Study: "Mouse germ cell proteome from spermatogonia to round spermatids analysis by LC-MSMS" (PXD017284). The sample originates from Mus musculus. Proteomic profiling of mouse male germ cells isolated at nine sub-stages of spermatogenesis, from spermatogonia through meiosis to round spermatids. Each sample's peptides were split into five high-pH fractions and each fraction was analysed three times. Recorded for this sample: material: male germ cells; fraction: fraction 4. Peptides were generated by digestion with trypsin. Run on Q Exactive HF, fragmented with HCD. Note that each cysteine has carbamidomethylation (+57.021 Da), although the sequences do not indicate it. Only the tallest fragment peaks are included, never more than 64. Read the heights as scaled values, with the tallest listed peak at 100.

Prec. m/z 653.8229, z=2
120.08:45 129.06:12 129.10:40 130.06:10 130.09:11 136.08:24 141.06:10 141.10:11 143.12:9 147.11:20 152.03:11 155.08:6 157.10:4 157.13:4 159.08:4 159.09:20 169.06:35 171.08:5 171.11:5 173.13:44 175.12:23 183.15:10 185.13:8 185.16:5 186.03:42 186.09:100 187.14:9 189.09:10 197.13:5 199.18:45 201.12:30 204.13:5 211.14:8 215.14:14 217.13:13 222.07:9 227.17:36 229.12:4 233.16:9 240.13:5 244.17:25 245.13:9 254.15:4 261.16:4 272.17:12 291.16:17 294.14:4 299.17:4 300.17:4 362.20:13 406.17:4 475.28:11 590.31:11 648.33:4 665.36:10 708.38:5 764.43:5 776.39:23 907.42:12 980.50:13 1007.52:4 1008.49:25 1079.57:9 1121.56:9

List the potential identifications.
GQITMWDLASGK, probability 99%

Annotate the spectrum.
b2 186.09
y1-H2O 129.10
b2-NH3 169.06
y9 1008.49
y7 776.39
y1 147.11
imm W 159.09
y3 291.16
y4 362.20
y8 907.42
y5 475.28
y1-NH3 130.09
y6 590.31
y10 1121.56
y2 204.13
b3 299.17